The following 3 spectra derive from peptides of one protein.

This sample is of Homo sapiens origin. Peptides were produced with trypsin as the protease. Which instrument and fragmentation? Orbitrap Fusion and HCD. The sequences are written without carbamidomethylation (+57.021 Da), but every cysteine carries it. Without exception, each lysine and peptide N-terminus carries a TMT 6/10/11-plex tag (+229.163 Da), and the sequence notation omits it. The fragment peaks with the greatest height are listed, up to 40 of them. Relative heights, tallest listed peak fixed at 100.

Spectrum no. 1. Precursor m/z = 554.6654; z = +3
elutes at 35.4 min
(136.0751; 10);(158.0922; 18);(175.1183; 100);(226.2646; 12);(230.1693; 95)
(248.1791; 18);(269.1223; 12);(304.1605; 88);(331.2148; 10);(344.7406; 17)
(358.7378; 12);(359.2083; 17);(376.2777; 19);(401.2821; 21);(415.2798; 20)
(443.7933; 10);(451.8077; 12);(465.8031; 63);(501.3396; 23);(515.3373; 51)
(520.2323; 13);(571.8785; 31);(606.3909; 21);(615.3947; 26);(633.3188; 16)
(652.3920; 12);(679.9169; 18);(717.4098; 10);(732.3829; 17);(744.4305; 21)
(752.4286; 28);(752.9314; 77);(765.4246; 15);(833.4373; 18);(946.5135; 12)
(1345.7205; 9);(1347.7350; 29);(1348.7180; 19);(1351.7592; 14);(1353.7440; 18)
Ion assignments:
- 158.09: y1-NH3+
- 175.12: y1+
- 230.17: tag ion
- 304.16: y2+
- 331.21: a1+
- 358.74: b2++
- 359.21: b1+
- 415.28: b3++
- 465.80: b4++
- 515.34: b5++
- 520.23: y4+
- 571.88: b6++
- 606.39: b7-H2O++
- 615.39: b7++
- 633.32: y5+
- 652.39: y9++
- 679.92: b8++
- 732.38: y6+
- 744.43: b9++
- 833.44: y7+
- 946.51: y8+
Possible sequences:
1. EKLTVLSEER | firm, 99%

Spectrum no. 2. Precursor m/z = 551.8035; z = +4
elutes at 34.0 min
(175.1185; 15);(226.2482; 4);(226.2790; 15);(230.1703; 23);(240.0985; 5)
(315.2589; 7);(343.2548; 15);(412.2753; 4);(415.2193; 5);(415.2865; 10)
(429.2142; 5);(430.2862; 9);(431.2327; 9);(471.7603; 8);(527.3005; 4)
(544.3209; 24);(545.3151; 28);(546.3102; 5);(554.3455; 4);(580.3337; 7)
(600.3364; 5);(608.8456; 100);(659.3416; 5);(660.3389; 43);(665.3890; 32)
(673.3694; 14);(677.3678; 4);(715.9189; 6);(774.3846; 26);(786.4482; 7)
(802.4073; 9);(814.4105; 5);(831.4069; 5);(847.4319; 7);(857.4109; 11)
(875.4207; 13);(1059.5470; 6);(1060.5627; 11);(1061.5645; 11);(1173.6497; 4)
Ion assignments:
- 175.12: y1+
- 230.17: tag ion
- 315.26: a1+
- 343.25: b1+
- 412.28: b2-H2O+
- 415.29: int GK
- 430.29: b2+
- 431.23: y3+
- 527.30: b3-H2O+
- 544.32: y4+
- 545.32: b3+
- 580.33: y7++
- 600.34: y8-NH3++
- 608.85: y8++
- 660.34: b4+
- 665.39: y9++
- 673.37: y5+
- 715.92: y10++
- 774.38: b5+
- 802.41: y6+
- 847.43: a6+
- 857.41: b6-H2O+
- 875.42: b6+
Possible sequences:
1. LSDDNTIGKEEIQQR | firm, 99%

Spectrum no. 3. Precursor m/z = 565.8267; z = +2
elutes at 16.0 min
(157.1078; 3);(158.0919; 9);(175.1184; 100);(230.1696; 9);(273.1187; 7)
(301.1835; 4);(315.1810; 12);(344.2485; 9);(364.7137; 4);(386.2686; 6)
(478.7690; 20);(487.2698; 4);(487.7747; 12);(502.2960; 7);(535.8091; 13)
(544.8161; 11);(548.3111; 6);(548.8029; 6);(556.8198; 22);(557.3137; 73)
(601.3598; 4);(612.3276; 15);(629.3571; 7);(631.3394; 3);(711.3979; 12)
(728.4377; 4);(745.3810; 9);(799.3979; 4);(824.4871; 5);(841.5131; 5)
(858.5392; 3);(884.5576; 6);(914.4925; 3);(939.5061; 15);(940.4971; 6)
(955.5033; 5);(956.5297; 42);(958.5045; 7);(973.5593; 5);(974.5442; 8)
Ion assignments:
- 157.11: y1-H2O+
- 158.09: y1-NH3+
- 175.12: y1+
- 230.17: tag ion
- 273.12: y2-NH3+
- 364.71: b4++
- 386.27: b1+
- 478.77: b6++
- 502.30: y4+
- 556.82: precursor-H2O++
- 557.31: precursor-NH3++
- 601.36: a3+
- 612.33: b3-NH3+
- 629.36: b3+
- 631.34: y5+
- 711.40: b4-NH3+
- 745.38: y6+
- 824.49: b5-NH3+
- 841.51: b5+
- 939.51: b6-NH3+
- 956.53: b6+
Possible sequences:
1. RNEVLDR | firm, 99%

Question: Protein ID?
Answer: Spectrin alpha chain, non-erythrocytic 1 (SPTAN1, Q13813).